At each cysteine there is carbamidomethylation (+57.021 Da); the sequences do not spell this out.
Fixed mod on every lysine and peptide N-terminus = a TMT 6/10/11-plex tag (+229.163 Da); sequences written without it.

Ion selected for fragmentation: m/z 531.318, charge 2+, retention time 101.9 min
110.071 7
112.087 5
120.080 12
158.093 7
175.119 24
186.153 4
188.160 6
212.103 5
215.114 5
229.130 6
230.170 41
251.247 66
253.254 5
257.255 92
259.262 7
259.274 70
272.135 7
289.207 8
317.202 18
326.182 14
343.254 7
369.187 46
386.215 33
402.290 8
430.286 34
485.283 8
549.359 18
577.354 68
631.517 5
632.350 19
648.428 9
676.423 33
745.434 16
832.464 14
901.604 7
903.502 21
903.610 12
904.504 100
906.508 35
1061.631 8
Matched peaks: y1 +R = 175.119 | y4 +PGG = 386.215 | y5 +V = 485.283 | y6 +F = 632.350 | y7 +L = 745.434 | b1 +S = 317.202 | b2 +L = 430.286 | b3 +F = 577.354 | b4 +V = 676.423 | y1-NH3 = 158.093 | y2-NH3 = 215.114 | y3-NH3 = 272.135 | y4-NH3 = 369.187 | a1 = 289.207 | a2 = 402.290 | a3 = 549.359 | a4 = 648.428 | precursor = 1061.631 | internal-PGG = 212.103 | Imm-R-NH3 = 112.087 | Imm-F = 120.080 | cleaved tag = 230.170
Sequence: SLFVPGGR
Probability: 99%
Modifications: only the fixed ones; Calculated mass: 1060.6232 Da; Matched intensity: 47%; Protein: Flotillin (MGAL_10B077256, A0A8B6H503); Species: Mytilus galloprovincialis; Order not fixed by the main ion series: P5-G7

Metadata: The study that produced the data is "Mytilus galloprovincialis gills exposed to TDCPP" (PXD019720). The biological material was derived from Mytilus galloprovincialis. Sample conditions: run type: fraction series; material: gills; mixed conditions: control, solvent control (acetone) and TDCPP 10 µg/L at 7 and 28 days; extract: high pH reversed-phase peptide fraction; fraction: fraction 8. Protein cleavage by trypsin. Data acquired on LTQ Orbitrap Elite.